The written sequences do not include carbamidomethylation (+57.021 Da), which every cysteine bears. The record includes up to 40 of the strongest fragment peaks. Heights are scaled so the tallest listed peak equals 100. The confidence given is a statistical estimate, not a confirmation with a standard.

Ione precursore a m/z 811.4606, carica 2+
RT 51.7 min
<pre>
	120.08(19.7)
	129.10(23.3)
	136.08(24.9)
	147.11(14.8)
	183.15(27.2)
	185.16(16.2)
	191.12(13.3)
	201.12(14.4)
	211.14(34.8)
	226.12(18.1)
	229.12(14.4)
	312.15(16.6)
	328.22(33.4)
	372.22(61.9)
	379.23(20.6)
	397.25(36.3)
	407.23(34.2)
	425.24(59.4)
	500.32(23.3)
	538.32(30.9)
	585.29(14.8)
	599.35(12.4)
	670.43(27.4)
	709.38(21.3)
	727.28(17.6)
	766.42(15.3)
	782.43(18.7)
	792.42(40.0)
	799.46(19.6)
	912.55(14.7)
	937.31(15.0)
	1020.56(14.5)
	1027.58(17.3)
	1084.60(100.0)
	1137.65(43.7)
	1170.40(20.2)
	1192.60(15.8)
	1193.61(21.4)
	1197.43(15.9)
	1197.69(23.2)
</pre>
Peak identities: 1084.60 = y10; 372.22 = y3; 425.24 = b4; 397.25 = a4; 407.23 = b4-H2O; 538.32 = b5; 670.43 = y6; 129.10 = y1-H2O; 500.32 = y4; 1197.69 = y11; 799.46 = y7; 782.43 = y7-NH3; 226.12 = internal PQ; 1027.58 = y9; 312.15 = b3; 147.11 = y1; 912.55 = y8; 201.12 = internal LS; 229.12 = internal DL; 599.35 = y11++
Leading candidate: (pyro)-QLSLLGDLEGLKPQK
Match confidence: confident, 99%
Modifications: cyclisation to pyroglutamate on the N-terminus; Explained intensity: 57%; Backbone bonds with an ion: 10 of 14; Organism: Homo sapiens; Precursor neutral mass: 1620.907 Da

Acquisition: The sample comes from Homo sapiens. The digesting enzyme was trypsin. The data were collected using HCD fragmentation.